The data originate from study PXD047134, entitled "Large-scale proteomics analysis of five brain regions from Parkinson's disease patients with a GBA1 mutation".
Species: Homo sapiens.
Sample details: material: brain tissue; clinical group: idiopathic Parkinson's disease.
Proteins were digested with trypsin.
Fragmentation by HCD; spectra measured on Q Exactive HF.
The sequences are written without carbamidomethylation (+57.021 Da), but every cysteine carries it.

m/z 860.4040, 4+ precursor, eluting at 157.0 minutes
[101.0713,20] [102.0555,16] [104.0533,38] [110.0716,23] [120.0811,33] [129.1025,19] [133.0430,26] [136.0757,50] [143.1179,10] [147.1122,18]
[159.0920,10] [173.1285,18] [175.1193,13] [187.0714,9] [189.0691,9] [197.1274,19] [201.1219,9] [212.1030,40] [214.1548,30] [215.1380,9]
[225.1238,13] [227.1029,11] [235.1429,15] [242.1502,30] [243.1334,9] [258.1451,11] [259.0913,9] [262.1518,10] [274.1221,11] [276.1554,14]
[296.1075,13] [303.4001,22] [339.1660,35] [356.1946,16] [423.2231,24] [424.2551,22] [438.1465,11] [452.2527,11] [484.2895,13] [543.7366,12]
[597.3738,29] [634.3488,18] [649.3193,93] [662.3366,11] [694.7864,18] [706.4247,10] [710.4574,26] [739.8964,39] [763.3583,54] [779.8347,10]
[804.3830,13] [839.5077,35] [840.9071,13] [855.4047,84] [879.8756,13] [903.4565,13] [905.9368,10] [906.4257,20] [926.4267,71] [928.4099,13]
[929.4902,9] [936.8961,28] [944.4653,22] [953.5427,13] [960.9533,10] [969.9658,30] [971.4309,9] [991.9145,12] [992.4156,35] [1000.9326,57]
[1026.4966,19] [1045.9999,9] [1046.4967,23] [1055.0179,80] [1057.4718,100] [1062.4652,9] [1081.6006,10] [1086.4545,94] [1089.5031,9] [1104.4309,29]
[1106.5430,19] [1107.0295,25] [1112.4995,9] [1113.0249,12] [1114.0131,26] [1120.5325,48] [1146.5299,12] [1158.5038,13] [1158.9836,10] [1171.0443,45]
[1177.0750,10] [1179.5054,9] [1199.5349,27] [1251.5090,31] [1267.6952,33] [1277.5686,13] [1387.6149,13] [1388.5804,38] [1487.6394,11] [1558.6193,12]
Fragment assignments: 147.11 is y1, 276.16 is y2, 423.22 is y3, 649.32 is y5, 763.36 is y6, 926.43 is y7, 1086.45 is y8, 543.74 is y8²⁺, 1199.53 is y9, 1387.61 is y11, 1179.51 is y19²⁺, 484.29 is b4, 597.37 is b5, 710.46 is b6, 839.51 is b7, 953.54 is b8, 1081.60 is b9, 905.94 is b15²⁺, 969.97 is b16²⁺, 1026.50 is b17²⁺, 1055.02 is b18²⁺, 1120.53 is b19²⁺, 1177.08 is b20²⁺, 129.10 is y1-H2O, 258.15 is y2-H2O, 960.95 is b16-H2O²⁺, 1046.00 is b18-H2O²⁺, 1046.50 is b18-NH3²⁺, 189.07 is internal GM, 212.10 is internal NP, 214.15 is internal QL-CO, 215.14 is internal LE-CO, 225.12 is internal LE-H2O, 227.10 is internal PE, 242.15 is internal QL, 243.13 is internal LE, 274.12 is internal IC, 438.15 is internal CYN, 101.07 is Q immonium, 102.06 is E immonium, 104.05 is M immonium, 110.07 is H immonium, 120.08 is F immonium, 133.04 is C(cam) immonium, 136.08 is Y immonium
Top candidate: IRVDILENQTMDNHMQLGMICYNPEFEK
Conf.: 0.99
Intensity explained: 51%
Bond coverage: 18 of 27
Source protein: Glutathione S-transferase Mu 1 (GSTM1, P09488)
Species: Homo sapiens
Neutral mass: 3437.587 Da